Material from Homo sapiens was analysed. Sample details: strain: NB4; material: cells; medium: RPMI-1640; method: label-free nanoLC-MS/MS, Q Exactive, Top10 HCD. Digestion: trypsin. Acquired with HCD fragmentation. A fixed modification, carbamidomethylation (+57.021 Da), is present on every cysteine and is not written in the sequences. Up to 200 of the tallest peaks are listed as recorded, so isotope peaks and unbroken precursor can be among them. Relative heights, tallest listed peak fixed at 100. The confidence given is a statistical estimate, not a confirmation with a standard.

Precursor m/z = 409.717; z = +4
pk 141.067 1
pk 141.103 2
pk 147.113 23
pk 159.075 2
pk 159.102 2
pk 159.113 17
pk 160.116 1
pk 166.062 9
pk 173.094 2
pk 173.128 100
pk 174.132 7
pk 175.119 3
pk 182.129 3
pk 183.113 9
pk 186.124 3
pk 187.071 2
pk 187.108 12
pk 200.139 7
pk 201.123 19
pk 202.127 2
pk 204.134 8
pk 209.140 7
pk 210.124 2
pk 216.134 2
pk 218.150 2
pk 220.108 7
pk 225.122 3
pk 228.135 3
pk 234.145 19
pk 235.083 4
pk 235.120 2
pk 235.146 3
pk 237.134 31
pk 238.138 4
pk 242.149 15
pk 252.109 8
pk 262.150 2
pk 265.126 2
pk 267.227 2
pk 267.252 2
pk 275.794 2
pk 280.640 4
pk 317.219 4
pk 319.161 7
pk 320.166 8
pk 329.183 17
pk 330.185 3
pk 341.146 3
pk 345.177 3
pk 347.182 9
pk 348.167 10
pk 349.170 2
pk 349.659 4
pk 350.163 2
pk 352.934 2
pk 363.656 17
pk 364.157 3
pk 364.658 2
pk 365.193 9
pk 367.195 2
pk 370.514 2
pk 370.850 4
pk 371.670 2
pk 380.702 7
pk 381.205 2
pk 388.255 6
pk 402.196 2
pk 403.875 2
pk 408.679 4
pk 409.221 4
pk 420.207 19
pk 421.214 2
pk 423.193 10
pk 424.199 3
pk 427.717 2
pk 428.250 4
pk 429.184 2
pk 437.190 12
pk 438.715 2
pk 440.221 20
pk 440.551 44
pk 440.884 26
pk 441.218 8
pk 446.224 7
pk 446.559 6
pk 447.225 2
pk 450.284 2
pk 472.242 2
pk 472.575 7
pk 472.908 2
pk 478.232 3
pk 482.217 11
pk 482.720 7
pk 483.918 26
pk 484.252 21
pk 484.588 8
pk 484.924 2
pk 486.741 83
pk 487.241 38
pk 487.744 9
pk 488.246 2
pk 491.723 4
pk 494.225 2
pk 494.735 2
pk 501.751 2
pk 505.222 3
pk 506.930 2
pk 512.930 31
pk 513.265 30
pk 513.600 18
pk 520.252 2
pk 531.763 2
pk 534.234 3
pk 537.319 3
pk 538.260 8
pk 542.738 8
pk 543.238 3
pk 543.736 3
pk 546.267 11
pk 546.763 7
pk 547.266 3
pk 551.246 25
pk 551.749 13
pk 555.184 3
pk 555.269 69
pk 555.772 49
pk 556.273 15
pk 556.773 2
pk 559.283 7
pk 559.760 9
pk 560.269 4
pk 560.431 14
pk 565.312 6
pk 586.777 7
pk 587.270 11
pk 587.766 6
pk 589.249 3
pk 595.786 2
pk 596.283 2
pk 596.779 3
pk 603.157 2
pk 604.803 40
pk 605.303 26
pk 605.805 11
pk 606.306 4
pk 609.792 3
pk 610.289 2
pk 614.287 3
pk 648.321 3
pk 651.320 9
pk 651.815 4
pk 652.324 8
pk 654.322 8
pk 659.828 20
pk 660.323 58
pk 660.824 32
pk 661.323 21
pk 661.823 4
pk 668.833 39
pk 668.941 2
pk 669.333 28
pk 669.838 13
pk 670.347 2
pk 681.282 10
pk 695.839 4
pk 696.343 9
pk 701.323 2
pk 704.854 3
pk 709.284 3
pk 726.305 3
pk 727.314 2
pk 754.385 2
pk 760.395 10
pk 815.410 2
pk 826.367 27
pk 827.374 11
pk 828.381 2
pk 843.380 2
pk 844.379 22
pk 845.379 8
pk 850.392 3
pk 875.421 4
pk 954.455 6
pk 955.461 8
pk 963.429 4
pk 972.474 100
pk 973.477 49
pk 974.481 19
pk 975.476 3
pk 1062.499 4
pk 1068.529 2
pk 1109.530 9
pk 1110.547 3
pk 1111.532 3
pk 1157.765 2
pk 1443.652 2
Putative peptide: VSLQVHPDRVGEGDK
ID confidence: confident
Mods: none
Chemical formula: C69H114N22O24
Share of listed intensity explained: 64%
Measured neutral mass: 1634.839 Da
Order not fixed by the main ion series: R9-V10, G11-E12, G13-D14
Interpreted peaks: y1 at 147.113 | y3 at 319.161 | y5 at 505.222 | y7 at 760.395 | y7^2 at 380.702 | y8 at 875.421 | y9 at 972.474 | y9^2 at 486.741 | y10 at 1109.530 | y10^2 at 555.269 | y10^3 at 370.514 | y11^2 at 604.803 | y12^2 at 668.833 | y12^3 at 446.224 | y13^3 at 483.918 | y14^3 at 512.930 | b2 at 187.108 | b4 at 428.250 | y6-NH3 at 587.270 | y9-H2O at 954.455 | y9-NH3^2 at 478.232 | y10-H2O^2 at 546.267 | y12-H2O^2 at 659.828 | y12-NH3^2 at 660.323 | a2 at 159.113 | int GE-CO at 159.075 | int SL-CO at 173.128 | int SL-H2O at 183.113 | int GE at 187.071 | int QV-CO at 200.139 | int SL at 201.123 | int VH-CO at 209.140 | int QV at 228.135 | int HP at 235.120 | int VH at 237.134 | int LQ at 242.149 | int SLQ at 329.183 | int QVH at 365.193 | int PDRVGE at 654.322 | a2 iso1 at 160.116 | int SL-CO iso1 at 174.132 | int SL iso1 at 202.127 | int VH iso1 at 238.138 | int SLQ iso1 at 330.185 | y7^2 iso1 at 381.205 | y12^3 iso1 at 446.559 | y13^3 iso1 at 484.252 | y13^3 iso2 at 484.588 | y13^3 iso3 at 484.924 | y9^2 iso1 at 487.241 | y9^2 iso2 at 487.744 | y9^2 iso3 at 488.246 | y14^3 iso1 at 513.265 | y14^3 iso2 at 513.600 | y10-H2O^2 iso1 at 546.763 | y10-H2O^2 iso2 at 547.266 | y10^2 iso1 at 555.772 | y10^2 iso2 at 556.273 | y10^2 iso3 at 556.773 | y11^2 iso1 at 605.303 | y11^2 iso2 at 605.805 | y11^2 iso3 at 606.306 | y12-NH3^2 iso1 at 660.824 | y12-NH3^2 iso2 at 661.323 | y12-NH3^2 iso3 at 661.823 | y12^2 iso1 at 669.333 | y12^2 iso2 at 669.838 | y9 iso1 at 973.477 | y9 iso2 at 974.481 | y9 iso3 at 975.476